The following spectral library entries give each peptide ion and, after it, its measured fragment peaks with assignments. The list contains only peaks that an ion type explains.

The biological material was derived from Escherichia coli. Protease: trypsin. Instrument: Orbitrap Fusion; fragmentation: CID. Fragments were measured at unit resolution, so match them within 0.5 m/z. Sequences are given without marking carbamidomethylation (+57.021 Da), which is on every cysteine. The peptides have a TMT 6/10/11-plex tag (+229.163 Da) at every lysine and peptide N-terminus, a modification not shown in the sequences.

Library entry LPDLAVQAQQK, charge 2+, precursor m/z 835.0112
1327.74|16 y10 M+1; 1326.72|100 y10; 1308.61|5 y10-H2O; 1294.81|3 b10 M+1; 1293.62|6 b10;
1115.53|6 y8 M+1; 1114.64|57 y8; 1097.68|3 y8-NH3; 1037.52|4 b8; 1001.47|12 y7;
966.56|11 b7; 938.51|3 a7; 930.53|13 y6; 825.88|15 precursor-H2O²⁺; 815.60|3 y5-NH3 M+1;
814.40|30 y5-NH3; 813.42|14 y5-H2O; 740.49|6 b5 M+1; 739.38|14 b5; 711.44|5 a5;
703.38|23 y4; 668.40|7 b4; 663.71|9 y10²⁺; 632.31|9 y3; 555.30|39 b3;
504.31|3 y2; 376.20|8 y1; 343.26|23 b1; 315.27|15 a1
How sure: very strong

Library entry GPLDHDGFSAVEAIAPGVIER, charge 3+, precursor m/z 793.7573
1311.67|3 y13; 1225.63|3 y12 M+1; 1224.65|4 y12; 1154.57|9 y11 M+1; 1153.61|11 y11;
1069.41|1 b8 M+1; 1068.57|2 b8; 1055.54|25 y10 M+1; 1054.54|30 y10; 926.51|16 y9 M+1;
925.50|25 y9; 864.38|3 b6; 855.41|94 b15²⁺; 854.47|37 y8; 819.90|45 b14²⁺;
763.38|100 b13²⁺; 742.42|29 y7 M+1; 741.43|66 y7; 727.84|57 b12²⁺; 671.36|41 y6 M+1;
670.36|90 y6; 663.66|62 b11²⁺; 613.72|18 b10²⁺; 612.37|4 b4; 578.26|6 b9²⁺;
573.24|3 y5; 534.97|12 b8²⁺; 417.17|3 y3
How sure: very strong

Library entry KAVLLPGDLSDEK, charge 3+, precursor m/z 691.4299
1202.62|5 y9; 1090.52|34 y8 M+1; 1089.56|43 y8; 993.39|6 y7 M+1; 992.52|8 y7;
983.61|35 b5; 935.41|5 y6; 871.64|6 b4 M+1; 870.58|18 b4; 821.40|10 y5 M+1;
820.43|22 y5; 802.45|5 y5-H2O; 784.83|36 b11²⁺; 757.60|9 b3; 727.00|13 b10²⁺;
708.30|12 y4 M+1; 707.33|27 y4; 685.58|9 precursor-H2O³⁺; 683.50|16 b9²⁺; 627.20|72 b8²⁺;
620.32|11 y3; 602.23|10 y9²⁺ or y3-H2O; 545.42|53 y8²⁺; 505.22|21 y2; 492.53|100 b5²⁺;
435.69|28 b4²⁺; 379.29|24 b3²⁺; 377.09|4 y1 M+1; 376.22|12 y1
How sure: very strong

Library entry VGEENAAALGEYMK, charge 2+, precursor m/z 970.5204
1612.67|11 y13 M+1; 1611.81|58 y13; 1564.81|26 b13; 1433.69|25 b12; 1426.72|9 y11 M+1;
1425.75|27 y11; 1296.70|43 y10; 1278.67|10 y10-H2O; 1182.74|26 y9; 1111.60|38 y8;
1085.50|8 b9 M+1; 1084.54|51 b9; 1056.57|8 a9; 1040.48|42 y7; 961.96|39 precursor-H2O²⁺;
901.47|12 b7 M+1; 900.48|63 b7; 857.44|35 y5 M+1; 856.38|100 y5; 830.37|10 b6 M+1;
829.37|48 b6; 758.44|25 b5; 670.27|35 y3; 515.22|25 b3; 507.31|26 y2;
487.31|10 a3; 376.29|18 y1
How sure: very strong

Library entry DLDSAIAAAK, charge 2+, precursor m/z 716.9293
975.57|14 y8; 915.45|11 b7; 860.57|81 y7; 844.43|20 b6; 773.53|10 y6;
708.40|53 precursor-H2O²⁺; 702.45|46 y5; 660.33|37 b4; 589.31|40 y4; 573.29|100 b3;
518.32|22 y3; 447.35|40 y2; 430.19|21 a2 or y2-NH3; 377.26|12 y1 M+1; 376.27|50 y1;
345.24|26 b1
How sure: very strong